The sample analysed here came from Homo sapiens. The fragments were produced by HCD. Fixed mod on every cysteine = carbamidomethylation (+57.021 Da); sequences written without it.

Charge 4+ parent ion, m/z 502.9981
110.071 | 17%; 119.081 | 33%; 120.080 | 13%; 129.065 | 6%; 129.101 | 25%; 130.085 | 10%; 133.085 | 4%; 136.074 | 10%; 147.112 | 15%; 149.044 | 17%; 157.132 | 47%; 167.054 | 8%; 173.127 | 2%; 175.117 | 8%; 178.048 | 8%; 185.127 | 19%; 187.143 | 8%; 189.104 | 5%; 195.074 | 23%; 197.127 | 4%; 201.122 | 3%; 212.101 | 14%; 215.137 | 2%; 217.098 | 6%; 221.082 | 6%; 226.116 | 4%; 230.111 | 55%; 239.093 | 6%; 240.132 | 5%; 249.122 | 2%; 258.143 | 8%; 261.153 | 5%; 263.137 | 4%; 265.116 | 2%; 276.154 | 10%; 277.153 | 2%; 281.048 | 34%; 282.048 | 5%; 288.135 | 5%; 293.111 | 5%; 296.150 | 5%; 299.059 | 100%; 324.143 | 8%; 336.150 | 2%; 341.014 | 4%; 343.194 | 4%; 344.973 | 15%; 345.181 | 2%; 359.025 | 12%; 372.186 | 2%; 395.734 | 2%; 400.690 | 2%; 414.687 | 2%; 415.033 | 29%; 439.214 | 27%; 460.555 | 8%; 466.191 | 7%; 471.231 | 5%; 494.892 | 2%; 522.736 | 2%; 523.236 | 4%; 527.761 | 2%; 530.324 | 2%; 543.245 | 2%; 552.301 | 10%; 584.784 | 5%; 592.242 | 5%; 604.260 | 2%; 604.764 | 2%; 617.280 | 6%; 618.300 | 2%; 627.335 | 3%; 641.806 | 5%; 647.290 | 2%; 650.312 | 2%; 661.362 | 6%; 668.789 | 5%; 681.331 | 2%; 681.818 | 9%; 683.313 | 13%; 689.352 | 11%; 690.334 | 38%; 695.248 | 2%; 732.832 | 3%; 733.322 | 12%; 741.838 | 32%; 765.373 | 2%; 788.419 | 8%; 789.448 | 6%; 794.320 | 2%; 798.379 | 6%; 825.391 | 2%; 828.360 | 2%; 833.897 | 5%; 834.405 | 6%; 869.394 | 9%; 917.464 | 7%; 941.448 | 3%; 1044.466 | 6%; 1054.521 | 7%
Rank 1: (carb)-QIAICPNNHEVHIYEK isolated at M+1, probability 90%
PTMs: carbamylation on the N-terminus | Cleavages seen: 11 of 15 | Observed mass: 2007.963 Da (M+1 peak) | Residues whose order the peaks leave open: Q1-C5
Peaks accounted for:
110.071  immonium H
129.101  y1-H2O
130.085  y1-NH3
136.074  immonium Y
147.112  y1
258.143  y2-H2O
276.154  y2
345.181  y5(2+)
439.214  y3
460.555  y11(3+)
527.761  y8(2+)
552.301  y4
584.784  y9(2+)
592.242  internal PNNHE
641.806  y10(2+)
681.331  y11-H2O(2+)
681.818  y11-NH3(2+)
689.352  y5
690.334  y11(2+)
788.419  y6
917.464  y7
1054.521  y8